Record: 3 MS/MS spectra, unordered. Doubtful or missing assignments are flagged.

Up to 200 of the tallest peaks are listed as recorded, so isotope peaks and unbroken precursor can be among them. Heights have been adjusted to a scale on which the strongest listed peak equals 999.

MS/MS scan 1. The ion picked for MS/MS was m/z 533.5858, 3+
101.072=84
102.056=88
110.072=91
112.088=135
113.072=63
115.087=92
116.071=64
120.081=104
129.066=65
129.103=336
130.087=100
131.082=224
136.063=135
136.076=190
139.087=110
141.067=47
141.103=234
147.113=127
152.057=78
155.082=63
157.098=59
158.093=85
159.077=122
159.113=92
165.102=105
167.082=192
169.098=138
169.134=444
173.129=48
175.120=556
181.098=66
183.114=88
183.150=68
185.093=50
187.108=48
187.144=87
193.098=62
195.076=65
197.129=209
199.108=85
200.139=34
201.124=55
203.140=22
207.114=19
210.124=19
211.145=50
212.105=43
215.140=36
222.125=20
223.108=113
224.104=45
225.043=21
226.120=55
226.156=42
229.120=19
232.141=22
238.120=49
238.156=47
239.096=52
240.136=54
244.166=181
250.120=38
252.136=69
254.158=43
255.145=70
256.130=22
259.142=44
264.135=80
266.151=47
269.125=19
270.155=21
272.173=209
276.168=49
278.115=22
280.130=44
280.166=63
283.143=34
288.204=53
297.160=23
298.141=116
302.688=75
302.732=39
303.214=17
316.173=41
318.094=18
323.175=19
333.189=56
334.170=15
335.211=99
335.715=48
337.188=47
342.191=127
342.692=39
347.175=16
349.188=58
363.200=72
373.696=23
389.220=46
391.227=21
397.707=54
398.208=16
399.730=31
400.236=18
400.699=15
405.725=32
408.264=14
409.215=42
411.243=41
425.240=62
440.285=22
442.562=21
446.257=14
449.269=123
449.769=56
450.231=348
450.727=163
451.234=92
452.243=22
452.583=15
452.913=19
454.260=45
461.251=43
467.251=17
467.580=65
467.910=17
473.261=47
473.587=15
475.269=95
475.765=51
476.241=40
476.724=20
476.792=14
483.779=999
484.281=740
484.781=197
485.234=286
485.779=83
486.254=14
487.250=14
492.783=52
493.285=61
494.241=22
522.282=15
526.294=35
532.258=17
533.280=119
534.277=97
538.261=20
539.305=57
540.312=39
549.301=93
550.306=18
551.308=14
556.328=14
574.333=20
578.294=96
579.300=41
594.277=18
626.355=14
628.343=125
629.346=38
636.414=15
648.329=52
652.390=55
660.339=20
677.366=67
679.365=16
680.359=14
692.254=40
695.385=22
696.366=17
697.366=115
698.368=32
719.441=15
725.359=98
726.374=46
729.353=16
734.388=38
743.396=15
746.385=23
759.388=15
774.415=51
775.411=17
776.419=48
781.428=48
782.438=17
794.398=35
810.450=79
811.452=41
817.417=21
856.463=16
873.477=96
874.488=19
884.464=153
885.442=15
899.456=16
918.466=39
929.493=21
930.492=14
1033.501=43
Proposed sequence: SAPVLDTAS(ph)QVSSTR [0.45] or SAPVLDT(ph)ASQVSSTR [0.45] or S(ph)APVLDTASQVSSTR [0.05]
Protein: Phosphatidylserine decarboxylase proenzyme 2 (PSD2, Q1K8E2)
Location: 191-205
Precursor neutral mass: 1597.736 Da
Fragment matches under the best match: 175.120 y1, 276.168 y2, 363.200 y3, 450.231 y4, 549.301 y5, 677.366 y6, 159.077 b2, 256.130 b3, 158.093 y1-NH3, 259.142 y2-NH3, 266.151 y5-H2O++, 660.339 y6-NH3, 746.385 y7-H3PO4, 373.696 y7-H3PO4++, 817.417 y8-H3PO4, 409.215 y8-H3PO4++, 918.466 y9-H3PO4, 1033.501 y10-H3PO4, 141.067 b2-H2O, 238.120 b3-H2O, 337.188 b4-H2O, 131.082 a2, 101.072 imm(Q), 112.088 imm(R-NH3), 451.234 y4 iso1, 550.306 y5 iso1

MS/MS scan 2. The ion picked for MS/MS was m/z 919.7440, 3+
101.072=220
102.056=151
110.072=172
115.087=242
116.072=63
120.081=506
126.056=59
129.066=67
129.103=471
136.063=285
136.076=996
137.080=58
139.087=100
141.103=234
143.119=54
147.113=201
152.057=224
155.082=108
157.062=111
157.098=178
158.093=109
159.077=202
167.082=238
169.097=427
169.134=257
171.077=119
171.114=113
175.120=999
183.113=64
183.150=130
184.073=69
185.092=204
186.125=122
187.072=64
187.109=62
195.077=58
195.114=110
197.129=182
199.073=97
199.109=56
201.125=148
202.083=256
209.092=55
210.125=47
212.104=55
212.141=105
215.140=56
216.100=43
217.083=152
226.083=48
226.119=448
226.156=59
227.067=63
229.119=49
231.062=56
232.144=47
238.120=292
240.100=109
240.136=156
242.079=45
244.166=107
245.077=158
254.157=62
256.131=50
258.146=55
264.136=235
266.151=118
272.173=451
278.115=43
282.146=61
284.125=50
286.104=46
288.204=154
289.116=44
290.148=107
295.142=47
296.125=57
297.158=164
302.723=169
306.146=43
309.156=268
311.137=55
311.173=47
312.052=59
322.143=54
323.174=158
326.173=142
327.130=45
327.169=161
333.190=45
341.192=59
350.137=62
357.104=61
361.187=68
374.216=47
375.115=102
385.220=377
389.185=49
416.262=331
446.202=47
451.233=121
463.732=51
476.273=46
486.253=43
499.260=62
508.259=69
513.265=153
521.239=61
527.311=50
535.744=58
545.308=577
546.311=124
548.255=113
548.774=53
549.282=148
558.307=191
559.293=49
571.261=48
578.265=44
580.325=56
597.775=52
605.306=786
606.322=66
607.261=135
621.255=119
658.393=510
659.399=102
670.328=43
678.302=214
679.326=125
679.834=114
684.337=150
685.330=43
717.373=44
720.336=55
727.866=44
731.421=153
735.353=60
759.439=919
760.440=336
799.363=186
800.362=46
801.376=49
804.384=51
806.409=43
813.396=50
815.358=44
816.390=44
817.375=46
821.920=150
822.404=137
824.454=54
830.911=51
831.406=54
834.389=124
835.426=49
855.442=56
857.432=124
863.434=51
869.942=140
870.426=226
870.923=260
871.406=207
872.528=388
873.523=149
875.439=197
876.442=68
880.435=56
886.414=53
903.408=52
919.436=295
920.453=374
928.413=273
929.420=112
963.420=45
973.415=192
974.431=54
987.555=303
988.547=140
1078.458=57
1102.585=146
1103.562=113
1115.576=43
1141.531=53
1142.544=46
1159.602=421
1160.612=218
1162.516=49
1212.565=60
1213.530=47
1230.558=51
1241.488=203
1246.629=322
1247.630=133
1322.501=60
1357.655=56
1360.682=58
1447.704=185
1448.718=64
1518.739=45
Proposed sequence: VGTS(ph)PRPES(ph)PAASNSGDDLTIEQLR [0.75] or VGT(ph)SPRPES(ph)PAASNSGDDLTIEQLR [0.20]
Protein: Actin cytoskeleton-regulatory complex protein pan-1 (pan-1, Q7SAT8)
Location: 673-697
Precursor neutral mass: 2756.210 Da
Fragment matches under the best match: 175.120 y1, 288.204 y2, 416.262 y3, 545.308 y4, 658.393 y5, 759.439 y6, 872.528 y7, 987.555 y8, 1102.585 y9, 1159.602 y10, 1246.629 y11, 1360.682 y12, 1447.704 y13, 1518.739 y14, 157.098 b2, 258.146 b3, 678.302 b6, 158.093 y1-NH3, 139.087 b2-H2O, 240.136 b3-H2O, 327.169 b4-H3PO4, 580.325 b6-H3PO4, 806.409 b8-H3PO4, 973.415 b9-H3PO4, 535.744 b10-H3PO4++, 571.261 b11-H3PO4++, 129.103 a2, 289.116 internal SNS, 375.115 internal SGDD, 101.072 imm(Q), 102.056 imm(E), 546.311 y4 iso1, 659.399 y5 iso1, 760.440 y6 iso1, 1160.612 y10 iso1, 1247.630 y11 iso1, 1448.718 y13 iso1

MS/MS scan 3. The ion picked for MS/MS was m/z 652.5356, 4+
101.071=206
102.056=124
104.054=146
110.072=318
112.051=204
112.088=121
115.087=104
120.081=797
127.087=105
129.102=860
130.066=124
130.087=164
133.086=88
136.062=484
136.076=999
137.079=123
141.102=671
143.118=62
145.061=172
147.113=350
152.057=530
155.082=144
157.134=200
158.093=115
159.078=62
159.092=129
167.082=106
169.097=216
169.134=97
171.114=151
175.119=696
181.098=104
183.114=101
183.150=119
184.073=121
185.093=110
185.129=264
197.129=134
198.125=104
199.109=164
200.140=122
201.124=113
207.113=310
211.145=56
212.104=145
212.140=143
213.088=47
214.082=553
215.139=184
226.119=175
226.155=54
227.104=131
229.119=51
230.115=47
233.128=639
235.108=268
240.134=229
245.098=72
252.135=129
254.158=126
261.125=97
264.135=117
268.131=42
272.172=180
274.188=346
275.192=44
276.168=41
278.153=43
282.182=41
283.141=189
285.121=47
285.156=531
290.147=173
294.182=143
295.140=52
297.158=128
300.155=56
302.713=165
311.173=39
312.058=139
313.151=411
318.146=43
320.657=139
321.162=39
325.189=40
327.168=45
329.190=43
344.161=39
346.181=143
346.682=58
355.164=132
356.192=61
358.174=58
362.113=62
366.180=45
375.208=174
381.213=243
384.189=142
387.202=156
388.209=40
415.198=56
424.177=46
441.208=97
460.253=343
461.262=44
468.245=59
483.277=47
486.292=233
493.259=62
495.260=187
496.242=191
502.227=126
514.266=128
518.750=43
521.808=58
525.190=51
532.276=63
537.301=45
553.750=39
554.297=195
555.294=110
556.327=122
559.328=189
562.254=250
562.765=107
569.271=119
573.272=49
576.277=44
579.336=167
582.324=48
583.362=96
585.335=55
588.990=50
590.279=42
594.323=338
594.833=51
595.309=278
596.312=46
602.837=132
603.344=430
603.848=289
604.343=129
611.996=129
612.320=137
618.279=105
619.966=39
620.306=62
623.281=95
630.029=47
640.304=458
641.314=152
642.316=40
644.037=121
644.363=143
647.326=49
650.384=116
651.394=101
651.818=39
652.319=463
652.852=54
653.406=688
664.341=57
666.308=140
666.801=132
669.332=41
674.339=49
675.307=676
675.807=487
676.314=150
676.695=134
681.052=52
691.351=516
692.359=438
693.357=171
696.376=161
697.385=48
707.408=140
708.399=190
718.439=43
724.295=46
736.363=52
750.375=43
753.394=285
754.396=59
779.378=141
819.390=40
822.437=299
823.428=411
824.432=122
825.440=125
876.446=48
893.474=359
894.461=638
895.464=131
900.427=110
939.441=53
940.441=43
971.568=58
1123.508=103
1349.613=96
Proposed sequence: KNDPNAIM(ox)PYPES(ph)NDEHVGEVR [0.90] or KNDPNAIM(ox)PY(ph)PESNDEHVGEVR [0.05]
Modifications: oxidation on M8 and phosphorylation on S13
Protein: N amino acid transport system protein (mtr, P38680)
Location: 9-30
Precursor neutral mass: 2606.113 Da
Order taken from the database: K1-D3, P4-N5, P9-Y10, P11-E16, G19-E20
Fragment matches under the best match: 175.119 y1, 274.188 y2, 460.253 y4, 559.328 y5, 696.376 y6, 724.295 y12++, 358.174 b3, 569.271 b5, 640.304 b6, 320.657 b6++, 753.394 b7, 900.427 b8, 158.093 y1-NH3, 518.750 y9-H2O++, 1123.508 y10-H3PO4, 562.254 y10-H3PO4++, 1349.613 y12-H3PO4, 675.307 y12-H3PO4++, 226.119 b2-NH3, 623.281 b6-NH3, 736.363 b7-NH3, 620.306 b11-H2O++, 283.141 internal PNA, 366.180 internal EHV, 102.056 imm(E), 104.054 imm(M), 110.072 imm(H), 112.088 imm(R-NH3), 136.076 imm(Y), 137.079 imm(Y) iso1, 275.192 y2 iso1, 321.162 b6++ iso1, 675.807 y12-H3PO4++ iso1, 676.314 y12-H3PO4++ iso2, 697.385 y6 iso1, 754.396 b7 iso1

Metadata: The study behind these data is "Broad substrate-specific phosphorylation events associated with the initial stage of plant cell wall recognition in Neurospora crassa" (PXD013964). Sample organism: Neurospora crassa. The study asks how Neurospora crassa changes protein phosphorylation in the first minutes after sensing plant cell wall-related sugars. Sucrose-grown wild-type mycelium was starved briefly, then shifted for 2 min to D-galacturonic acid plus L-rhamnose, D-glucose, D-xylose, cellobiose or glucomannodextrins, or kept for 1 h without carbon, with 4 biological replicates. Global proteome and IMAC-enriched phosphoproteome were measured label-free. The sample: strain: FGSC 2489; genotype: wild type; medium: Vogel's salts, pre-grown on 2% sucrose; treatment: D-glucose; dose: 2 mM; time: 2 minute; extract: IMAC phosphopeptide enrichment. Proteins were digested with trypsin. The mass spectrometer was Q Exactive.